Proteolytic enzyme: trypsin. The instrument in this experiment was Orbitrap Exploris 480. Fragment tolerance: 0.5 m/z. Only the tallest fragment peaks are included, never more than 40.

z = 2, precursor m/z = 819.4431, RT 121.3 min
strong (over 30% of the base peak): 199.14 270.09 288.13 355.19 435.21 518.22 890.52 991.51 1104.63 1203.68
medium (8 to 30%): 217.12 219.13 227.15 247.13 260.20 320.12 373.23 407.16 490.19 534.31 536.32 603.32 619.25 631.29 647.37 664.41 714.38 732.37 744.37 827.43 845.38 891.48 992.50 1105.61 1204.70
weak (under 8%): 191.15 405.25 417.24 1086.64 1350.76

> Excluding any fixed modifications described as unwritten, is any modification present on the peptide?
No, none to report.

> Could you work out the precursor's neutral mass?
Result 1636.872 Da; calc: (m/z − 1.00728) × 2.

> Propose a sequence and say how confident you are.
DTAFVLTPEQYILK
Confidence: confident

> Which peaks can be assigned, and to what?
270.09 -> b3-H2O, 890.52 -> y7, 1104.63 -> y9, 991.51 -> y8, 288.13 -> b3, 199.14 -> b2-H2O, 435.21 -> b4, 518.22 -> y4-H2O, 355.19 -> y3-H2O, 1203.68 -> y10, 1105.61 -> y9 13C, 891.48 -> y7 13C, 534.31 -> b5, 536.32 -> y4, 992.50 -> y8 13C, 619.25 -> a6, 664.41 -> y5, 407.16 -> a4, 217.12 -> b2, 845.38 -> b8, 260.20 -> y2, 373.23 -> y3, 827.43 -> b8-H2O, 647.37 -> b6, 1204.70 -> y10 13C, 1350.76 -> y11, 417.24 -> b4-H2O, 1086.64 -> y9-H2O